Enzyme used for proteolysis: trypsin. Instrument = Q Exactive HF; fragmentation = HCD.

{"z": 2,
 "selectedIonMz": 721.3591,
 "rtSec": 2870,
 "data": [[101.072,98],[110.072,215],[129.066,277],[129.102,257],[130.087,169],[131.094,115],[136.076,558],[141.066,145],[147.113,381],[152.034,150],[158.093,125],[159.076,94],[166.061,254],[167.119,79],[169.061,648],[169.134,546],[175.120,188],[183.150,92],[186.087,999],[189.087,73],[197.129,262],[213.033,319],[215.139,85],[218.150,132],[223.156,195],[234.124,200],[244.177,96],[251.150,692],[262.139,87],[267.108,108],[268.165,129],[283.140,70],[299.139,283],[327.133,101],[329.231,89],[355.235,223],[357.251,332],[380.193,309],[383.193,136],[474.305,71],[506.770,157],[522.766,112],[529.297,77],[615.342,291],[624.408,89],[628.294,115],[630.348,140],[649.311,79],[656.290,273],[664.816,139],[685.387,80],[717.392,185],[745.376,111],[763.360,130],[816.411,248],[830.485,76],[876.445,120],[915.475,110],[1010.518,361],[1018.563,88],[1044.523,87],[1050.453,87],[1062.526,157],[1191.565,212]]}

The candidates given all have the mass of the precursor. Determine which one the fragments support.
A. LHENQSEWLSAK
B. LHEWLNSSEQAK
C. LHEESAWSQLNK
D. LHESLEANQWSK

Candidate B, LHEWLNSSEQAK.

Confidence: 0.99
Identified fragments: 101.07 = imm Q; 110.07 = imm H; 129.10 = y1-H2O; 130.09 = y1-NH3; 147.11 = y1; 218.15 = y2; 223.16 = a2; 251.15 = b2; 380.19 = b3; 649.31 = y6; 664.82 = y11 2+; 763.36 = y7; 876.45 = y8; 1062.53 = y9; 1191.57 = y10